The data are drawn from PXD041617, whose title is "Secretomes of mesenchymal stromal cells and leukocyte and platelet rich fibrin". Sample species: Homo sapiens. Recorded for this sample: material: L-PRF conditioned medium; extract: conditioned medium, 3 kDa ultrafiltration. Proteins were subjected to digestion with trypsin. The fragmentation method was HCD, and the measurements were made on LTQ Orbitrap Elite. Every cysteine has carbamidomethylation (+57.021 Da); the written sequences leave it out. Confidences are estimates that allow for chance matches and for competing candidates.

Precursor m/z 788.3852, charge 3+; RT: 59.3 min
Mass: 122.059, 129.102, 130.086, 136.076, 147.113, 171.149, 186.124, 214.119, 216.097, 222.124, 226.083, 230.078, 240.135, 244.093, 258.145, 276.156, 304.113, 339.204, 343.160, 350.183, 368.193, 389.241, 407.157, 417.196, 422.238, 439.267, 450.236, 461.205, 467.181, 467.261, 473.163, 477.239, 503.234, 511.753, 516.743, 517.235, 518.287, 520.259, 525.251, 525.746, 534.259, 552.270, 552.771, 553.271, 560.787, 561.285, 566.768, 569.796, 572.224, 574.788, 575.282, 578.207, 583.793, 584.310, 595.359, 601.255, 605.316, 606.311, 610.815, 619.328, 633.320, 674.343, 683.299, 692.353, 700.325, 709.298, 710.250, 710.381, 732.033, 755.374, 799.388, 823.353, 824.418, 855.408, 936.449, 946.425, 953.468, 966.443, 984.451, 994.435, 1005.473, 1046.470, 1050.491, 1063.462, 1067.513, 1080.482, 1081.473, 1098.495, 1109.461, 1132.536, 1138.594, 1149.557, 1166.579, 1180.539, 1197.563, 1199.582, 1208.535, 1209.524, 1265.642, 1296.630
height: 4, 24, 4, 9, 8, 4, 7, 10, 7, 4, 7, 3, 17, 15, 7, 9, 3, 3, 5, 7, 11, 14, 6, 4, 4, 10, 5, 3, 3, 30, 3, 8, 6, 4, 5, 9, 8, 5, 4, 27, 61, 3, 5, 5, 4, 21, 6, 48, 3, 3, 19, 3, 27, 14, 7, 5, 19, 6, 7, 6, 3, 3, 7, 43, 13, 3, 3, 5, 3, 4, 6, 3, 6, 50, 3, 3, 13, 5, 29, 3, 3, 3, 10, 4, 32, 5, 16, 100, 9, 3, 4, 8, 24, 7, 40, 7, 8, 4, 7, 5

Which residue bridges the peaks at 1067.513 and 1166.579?
The peaks are 99.066 apart, matching valine (V) with residue mass 99.068.

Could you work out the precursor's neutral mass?
Multiplying (m/z − 1.00728) by 3 gives a neutral mass of 2362.134 Da.

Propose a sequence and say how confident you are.
(-17.03)-QKQVKDNENVVNEYSSELEK
Confidence: 99%
Also possible: n/a

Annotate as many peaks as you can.
y9 (1098.50), b9++ (534.26), y7 (855.41), y6 (692.35), y10 (1197.56), b9 (1067.51), b4 (467.26), y8 (984.45), b9-NH3++ (525.75), b10++ (583.79), y1-H2O (129.10), b10 (1166.58), y5 (605.32), b10-NH3++ (575.28), b2 (240.14), y9-NH3 (1081.47), int. NE (244.09), y3 (389.24), b8 (953.47), b3 (368.19), b9-NH3 (1050.49), a4 (439.27), int. NV (214.12), immonium Y (136.08), y2 (276.16), b10-NH3 (1149.56), y1 (147.11), b8++ (477.24), y4 (518.29), b3-H2O (350.18), y10-NH3 (1180.54), b11 (1265.64), b5 (595.36), int. NE-H2O (226.08), int. NV-CO (186.12), y2-H2O (258.15), int. NE-CO (216.10), int. NEY (407.16), b7 (824.42), y9-H2O (1080.48), int. ENV (343.16), b6 (710.38), y8-H2O (966.44), b4-NH3 (450.24), y11 (1296.63), b9-H2O++ (525.25), b2-H2O (222.12), y1-NH3 (130.09), int. SSEL (417.20), b10-H2O++ (574.79), int. SSE (304.11), int. DN (230.08), int. DNEN (473.16), b8-NH3 (936.45), y6-H2O (674.34)

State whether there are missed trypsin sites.
Yes, 2; the enzyme did not cut after K2 and K5.

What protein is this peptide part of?
Fibrinogen beta chain (FGB, P02675), residues 159 to 178.